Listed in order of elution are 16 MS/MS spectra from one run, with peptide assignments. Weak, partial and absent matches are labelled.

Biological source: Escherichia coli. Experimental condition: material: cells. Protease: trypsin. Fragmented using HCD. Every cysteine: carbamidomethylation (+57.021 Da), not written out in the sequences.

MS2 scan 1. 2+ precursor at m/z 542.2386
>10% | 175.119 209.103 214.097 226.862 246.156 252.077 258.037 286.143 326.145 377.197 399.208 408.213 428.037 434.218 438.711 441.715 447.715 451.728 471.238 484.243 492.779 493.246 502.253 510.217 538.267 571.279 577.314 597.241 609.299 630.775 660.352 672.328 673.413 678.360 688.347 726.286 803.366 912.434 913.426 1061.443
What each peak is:
678.360	y6
399.208	y7-H2O++
493.246	parent-H3PO4++
577.314	y5
408.213	y7++
175.119	y1
377.197	y3
609.299	b6-H3PO4
660.352	y6-H2O
326.145	SHT internal
451.728	y8++
246.156	y2
Interpretation: T(+79.97)SHTSIMAR
P(correct): 80%
Competing matches: TS(+79.97)HTSIMAR, probability 15%
The site of the modification is ambiguous.

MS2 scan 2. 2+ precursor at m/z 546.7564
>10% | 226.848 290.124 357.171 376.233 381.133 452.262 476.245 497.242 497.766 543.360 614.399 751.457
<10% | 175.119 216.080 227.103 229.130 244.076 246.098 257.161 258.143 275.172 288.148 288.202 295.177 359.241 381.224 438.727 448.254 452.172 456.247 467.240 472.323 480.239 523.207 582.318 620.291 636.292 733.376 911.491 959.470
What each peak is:
497.766	parent-H3PO4++
614.399	y6
543.360	y5
376.233	y7++
751.457	y7
381.133	b3-H3PO4
175.119	y1
452.172	b4-H3PO4
456.247	y8++
472.323	y4
636.292	b6-H3PO4
911.491	y8
523.207	b5-H3PO4
359.241	y3
244.076	b2-H3PO4
229.130	y2-NH3
Interpretation: T(+79.97)CHAAIIAR
P(correct): 99%
Competing matches: -
Modifications: phosphorylation on T1
Bonds covered: 7 of 8

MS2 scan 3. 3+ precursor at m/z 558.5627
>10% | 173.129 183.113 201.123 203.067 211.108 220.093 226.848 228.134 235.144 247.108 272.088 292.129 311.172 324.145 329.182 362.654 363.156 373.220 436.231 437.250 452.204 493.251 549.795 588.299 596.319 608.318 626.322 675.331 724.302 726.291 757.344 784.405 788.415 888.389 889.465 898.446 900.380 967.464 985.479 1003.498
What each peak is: none
Interpretation: not identified
Several fragments fit a peptide of similar m/z: LNTLSPAEGSK [z=2] - b2 228.134, b3 329.182, y6 588.299, y7 675.331, y8 788.415, y9 889.465

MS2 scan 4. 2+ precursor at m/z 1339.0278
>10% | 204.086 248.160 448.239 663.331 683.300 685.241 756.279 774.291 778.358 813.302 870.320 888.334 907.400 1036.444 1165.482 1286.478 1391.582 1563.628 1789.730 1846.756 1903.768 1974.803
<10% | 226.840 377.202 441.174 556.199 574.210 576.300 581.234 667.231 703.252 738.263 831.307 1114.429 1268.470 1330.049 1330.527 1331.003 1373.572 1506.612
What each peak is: none
Interpretation: no reliable match

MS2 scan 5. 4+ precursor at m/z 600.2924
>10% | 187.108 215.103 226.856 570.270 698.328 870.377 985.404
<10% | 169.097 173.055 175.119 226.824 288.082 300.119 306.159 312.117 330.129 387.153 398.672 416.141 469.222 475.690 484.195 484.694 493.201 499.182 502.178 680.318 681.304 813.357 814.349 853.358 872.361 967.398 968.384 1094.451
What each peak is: none
Interpretation: no confident match
Several fragments fit a peptide of similar m/z: DVDGDQTYMR [z=2] - y1 175.119, b2 215.103, y2 306.159, b3 330.129, b4 387.153, y3 469.222, b5 502.178, y4 570.270, y5 698.328, y6 813.357, y7 870.377, y8 985.404

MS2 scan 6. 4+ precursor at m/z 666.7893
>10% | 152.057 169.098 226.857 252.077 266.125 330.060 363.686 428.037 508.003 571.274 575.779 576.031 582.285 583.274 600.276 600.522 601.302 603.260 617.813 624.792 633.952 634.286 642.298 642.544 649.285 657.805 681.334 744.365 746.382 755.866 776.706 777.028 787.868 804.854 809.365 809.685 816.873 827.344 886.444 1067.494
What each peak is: none
Interpretation: none found

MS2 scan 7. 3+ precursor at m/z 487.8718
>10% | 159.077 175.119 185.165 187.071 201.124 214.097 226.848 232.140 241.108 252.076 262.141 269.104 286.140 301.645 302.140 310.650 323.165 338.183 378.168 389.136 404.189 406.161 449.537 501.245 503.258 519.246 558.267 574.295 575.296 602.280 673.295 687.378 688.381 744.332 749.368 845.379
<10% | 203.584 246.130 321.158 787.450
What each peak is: none
Interpretation: unknown

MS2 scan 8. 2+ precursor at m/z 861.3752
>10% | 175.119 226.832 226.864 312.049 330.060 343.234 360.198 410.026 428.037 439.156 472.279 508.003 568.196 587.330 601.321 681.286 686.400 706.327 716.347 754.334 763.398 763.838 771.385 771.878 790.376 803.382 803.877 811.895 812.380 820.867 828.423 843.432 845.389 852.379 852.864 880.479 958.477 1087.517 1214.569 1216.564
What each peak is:
852.864	parent-NH3++
812.380	parent-H3PO4++
880.479	y9
852.379	parent-H2O++
587.330	y6
686.400	y7
175.119	y1
360.198	y4
Interpretation: QM(+15.99)GNS(+79.97)EVGHVNLGAGR
P(correct): 75%
Competing matches: none of these, probability 25%

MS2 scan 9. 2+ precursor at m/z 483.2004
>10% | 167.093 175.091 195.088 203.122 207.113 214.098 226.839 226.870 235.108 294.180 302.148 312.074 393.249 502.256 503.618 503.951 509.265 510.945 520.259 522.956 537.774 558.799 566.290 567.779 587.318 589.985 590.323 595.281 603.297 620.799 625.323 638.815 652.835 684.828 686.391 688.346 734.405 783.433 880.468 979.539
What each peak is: none
Interpretation: no peptide assigned

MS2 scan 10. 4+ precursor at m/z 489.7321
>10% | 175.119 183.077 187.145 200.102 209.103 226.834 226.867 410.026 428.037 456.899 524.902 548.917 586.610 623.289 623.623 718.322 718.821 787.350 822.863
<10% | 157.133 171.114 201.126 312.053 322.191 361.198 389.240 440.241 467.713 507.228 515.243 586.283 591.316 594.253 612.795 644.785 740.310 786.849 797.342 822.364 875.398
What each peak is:
524.902	y11+++
200.102	b2
718.821	y10++ isotope
183.077	b2-NH3
718.322	y10++
822.863	y12++ isotope
787.350	y11++ isotope
786.849	y11++
644.785	y9++
822.364	y12++
875.398	y6
586.283	y13+++
389.240	y3
Interpretation: AQIAHFFEHY(+79.97)KDLEK
P(correct): 95%
Competing matches: -
Modifications: phosphorylation on Y10
Bonds covered: 7 of 14

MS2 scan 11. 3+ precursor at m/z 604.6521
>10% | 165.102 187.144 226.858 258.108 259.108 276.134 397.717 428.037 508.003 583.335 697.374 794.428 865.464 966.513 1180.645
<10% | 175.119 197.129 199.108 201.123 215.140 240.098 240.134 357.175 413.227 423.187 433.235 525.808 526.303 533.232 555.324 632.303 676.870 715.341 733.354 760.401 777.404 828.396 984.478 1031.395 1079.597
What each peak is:
794.428	y7
397.717	y7++
966.513	y9
276.134	b2
865.464	y8
697.374	y6
187.144	TI-CO internal
258.108	QE internal
259.108	b2-NH3
1180.645	y11
583.335	y5
201.123	VT internal
413.227	y3
715.341	b6-H2O
175.119	y1
1079.597	y10
733.354	b6
433.235	y8++
240.098	QE-H2O internal
533.232	b4
357.175	QEV internal
632.303	b5
777.404	y7-NH3
215.140	TI internal
197.129	TI-H2O internal
760.401	y14-NH3++
Interpretation: FQQEVTITAPNGLHTR
P(correct): 90%
Competing matches: -
Modifications: none
Bonds covered: 11 of 15

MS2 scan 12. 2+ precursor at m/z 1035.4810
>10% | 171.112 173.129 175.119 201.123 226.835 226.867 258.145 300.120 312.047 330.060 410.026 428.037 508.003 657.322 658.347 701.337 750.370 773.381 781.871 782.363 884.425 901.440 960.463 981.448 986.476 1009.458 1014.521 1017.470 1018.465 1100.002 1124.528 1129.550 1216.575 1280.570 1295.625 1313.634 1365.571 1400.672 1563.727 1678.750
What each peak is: none
Interpretation: unassigned

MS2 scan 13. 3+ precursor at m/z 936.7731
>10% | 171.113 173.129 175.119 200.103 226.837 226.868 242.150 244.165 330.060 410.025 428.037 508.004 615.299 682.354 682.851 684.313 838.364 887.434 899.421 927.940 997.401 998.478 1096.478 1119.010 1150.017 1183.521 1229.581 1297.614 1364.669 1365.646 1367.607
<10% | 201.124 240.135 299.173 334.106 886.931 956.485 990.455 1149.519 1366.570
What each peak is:
899.421	y10-H3PO4
615.299	y6
1229.581	b11
997.401	y10
1297.614	y25++
998.478	y11-H3PO4
1096.478	y11
244.165	y2
956.485	b8
Interpretation: LTHYEQLASDALAGEIVGSS(+79.97)AGGEQPK
P(correct): 45%
Competing matches: LTHYEQLASDALAGEIVGS(+79.97)SAGGEQPK, probability 45%
The site of the modification is ambiguous.

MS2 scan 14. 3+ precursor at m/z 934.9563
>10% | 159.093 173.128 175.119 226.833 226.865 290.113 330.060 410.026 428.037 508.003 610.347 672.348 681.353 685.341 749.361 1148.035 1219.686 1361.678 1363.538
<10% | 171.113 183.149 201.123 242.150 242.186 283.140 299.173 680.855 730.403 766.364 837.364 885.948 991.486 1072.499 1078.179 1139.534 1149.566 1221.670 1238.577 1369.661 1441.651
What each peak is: none
Interpretation: unknown

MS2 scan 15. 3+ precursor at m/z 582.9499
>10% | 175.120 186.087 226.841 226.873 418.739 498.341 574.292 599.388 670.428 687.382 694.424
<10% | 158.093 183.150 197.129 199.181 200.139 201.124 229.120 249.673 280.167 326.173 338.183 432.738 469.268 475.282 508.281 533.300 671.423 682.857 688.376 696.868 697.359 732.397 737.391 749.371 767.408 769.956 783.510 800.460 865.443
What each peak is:
687.382	y7
574.292	y6
186.087	b2
175.120	y1
682.857	y13-H3PO4++
800.460	y8
732.397	y14-H3PO4++
469.268	y9++
158.093	a2
Interpretation: ANVS(+79.97)QVMHIIGDVAGR
P(correct): 90%
Competing matches: -
Modifications: phosphorylation on S4
Bonds covered: 6 of 15

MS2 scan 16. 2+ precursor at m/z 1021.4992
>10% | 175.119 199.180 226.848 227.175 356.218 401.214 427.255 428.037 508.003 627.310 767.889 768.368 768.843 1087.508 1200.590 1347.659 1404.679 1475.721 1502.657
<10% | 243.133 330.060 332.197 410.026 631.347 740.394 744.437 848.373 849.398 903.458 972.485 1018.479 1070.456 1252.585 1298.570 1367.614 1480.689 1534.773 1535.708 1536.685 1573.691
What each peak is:
627.310	y5
1404.679	y12-H3PO4
401.214	y3
356.218	b3
227.175	b2
199.180	a2
1087.508	y9-H3PO4
1200.590	y10-H3PO4
1475.721	y13-H3PO4
1502.657	y12
175.119	y1
427.255	LELA internal
1347.659	y11-H3PO4
243.133	LE internal
740.394	y6
972.485	y8-H3PO4
1573.691	y13
903.458	y7
1298.570	y10
1070.456	y8
Interpretation: ILELAGFLDS(+79.97)YIPEPER
P(correct): 99%
Competing matches: -
Modifications: phosphorylation on S10
Bonds covered: 11 of 16
Apparently also in the isolation window: AFIMVLDSFGIGATEDAER [z=2] - b3 332.197, y8 848.373, y10 1018.479, y12 1252.585, y13 1367.614, y14 1480.689